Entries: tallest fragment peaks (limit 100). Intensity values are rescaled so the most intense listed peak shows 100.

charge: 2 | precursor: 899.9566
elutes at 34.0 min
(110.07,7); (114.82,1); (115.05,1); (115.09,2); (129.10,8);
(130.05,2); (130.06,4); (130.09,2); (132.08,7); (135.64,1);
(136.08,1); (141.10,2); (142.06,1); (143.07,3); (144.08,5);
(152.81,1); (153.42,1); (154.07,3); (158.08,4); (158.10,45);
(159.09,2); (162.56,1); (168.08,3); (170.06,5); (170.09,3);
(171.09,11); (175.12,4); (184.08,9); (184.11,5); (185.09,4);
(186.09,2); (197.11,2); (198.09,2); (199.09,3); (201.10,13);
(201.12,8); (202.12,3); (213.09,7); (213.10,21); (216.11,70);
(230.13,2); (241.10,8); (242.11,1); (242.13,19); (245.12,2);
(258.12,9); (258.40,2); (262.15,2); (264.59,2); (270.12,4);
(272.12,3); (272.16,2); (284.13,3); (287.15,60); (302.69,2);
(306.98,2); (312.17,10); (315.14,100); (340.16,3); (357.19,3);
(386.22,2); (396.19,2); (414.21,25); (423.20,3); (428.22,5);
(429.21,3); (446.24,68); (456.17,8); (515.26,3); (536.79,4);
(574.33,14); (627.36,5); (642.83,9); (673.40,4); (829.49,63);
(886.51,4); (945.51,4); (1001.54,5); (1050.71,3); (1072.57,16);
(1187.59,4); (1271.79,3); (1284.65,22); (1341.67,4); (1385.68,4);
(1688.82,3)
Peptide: (+57.02)-WAVTPDAGDGVVKPSSR (confidence 70%) / anything else (confidence 30%)
Fragment annotation:
imm(W)	159.09
y1	175.12
int(PS)	185.09
int(VT)	201.12
int(PD)	213.09
a1	216.11
y2-NH3	245.12
y2	262.15
int(DGV)	272.12
int(AVT)	272.16
int(PDA)	284.13
a2	287.15
b2	315.14
a3	386.22
b3	414.21
y4-H2O	428.22
y4-NH3	429.21
y4	446.24
int(PDAGD)	456.17
b4	515.26
y11^2+	536.79
y5	574.33
y13^2+	642.83
y6	673.40
y8	829.49
y10	1001.54
y11	1072.57
y12	1187.59
y13	1284.65
y14	1385.68

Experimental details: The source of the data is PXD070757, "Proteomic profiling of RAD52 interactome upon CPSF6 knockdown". The analysed material came from Homo sapiens. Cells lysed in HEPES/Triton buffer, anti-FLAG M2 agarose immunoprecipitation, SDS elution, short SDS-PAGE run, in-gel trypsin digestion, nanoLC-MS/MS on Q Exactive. Sample conditions: strain: HEK293T; material: cells; treatment: RAD52-FLAG bait; extract: anti-FLAG immunoprecipitation. The protease used was trypsin. The fragmentation method was HCD, and the measurements were made on Q Exactive.